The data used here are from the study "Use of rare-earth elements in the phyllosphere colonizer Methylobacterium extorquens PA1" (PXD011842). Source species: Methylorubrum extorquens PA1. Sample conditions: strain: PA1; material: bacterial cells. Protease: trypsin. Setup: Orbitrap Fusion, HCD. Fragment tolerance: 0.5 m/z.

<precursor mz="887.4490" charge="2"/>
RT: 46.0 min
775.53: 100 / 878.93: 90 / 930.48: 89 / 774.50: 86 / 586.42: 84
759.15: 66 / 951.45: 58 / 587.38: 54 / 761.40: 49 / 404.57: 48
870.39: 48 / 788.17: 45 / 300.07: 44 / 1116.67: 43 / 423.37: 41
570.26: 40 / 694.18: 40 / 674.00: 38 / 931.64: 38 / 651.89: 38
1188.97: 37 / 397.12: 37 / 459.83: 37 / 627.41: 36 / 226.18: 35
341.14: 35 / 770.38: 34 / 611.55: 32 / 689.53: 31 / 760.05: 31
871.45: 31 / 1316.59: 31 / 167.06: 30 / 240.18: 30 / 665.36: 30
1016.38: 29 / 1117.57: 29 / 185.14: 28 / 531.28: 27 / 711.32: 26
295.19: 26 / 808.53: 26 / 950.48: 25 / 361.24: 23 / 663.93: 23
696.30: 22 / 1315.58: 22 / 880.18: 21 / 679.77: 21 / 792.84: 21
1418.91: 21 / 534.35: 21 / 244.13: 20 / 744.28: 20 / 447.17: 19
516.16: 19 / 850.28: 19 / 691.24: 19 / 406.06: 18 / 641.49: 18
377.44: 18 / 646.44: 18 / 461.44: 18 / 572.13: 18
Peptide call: QAGTTQASVGVGMPGAVSR (0.99)
Precursor mass error: -0.3 ppm | Matched intensity: 26% | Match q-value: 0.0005 | Protein match: Putative kinase (Mak-like) /transcriptional regulator, actin-like ATPase domain (NagC/XylR (ROK) familiy) (TK0001_3549, A0A2N9AS30) | Protein positions: 74-92 | Protein's organism: Methylorubrum extorquens
Peak annotations: 240.18 = b3-NH3, 244.13 = y2-H2O, 341.14 = b4-NH3, 361.24 = y3, 570.26 = b6-NH3, 586.42 = y6, 641.49 = b7-NH3, 774.50 = y8, 788.17 = y17 2+, 930.48 = y10, 931.64 = y10 isotope, 1116.67 = y12, 1117.57 = y12 isotope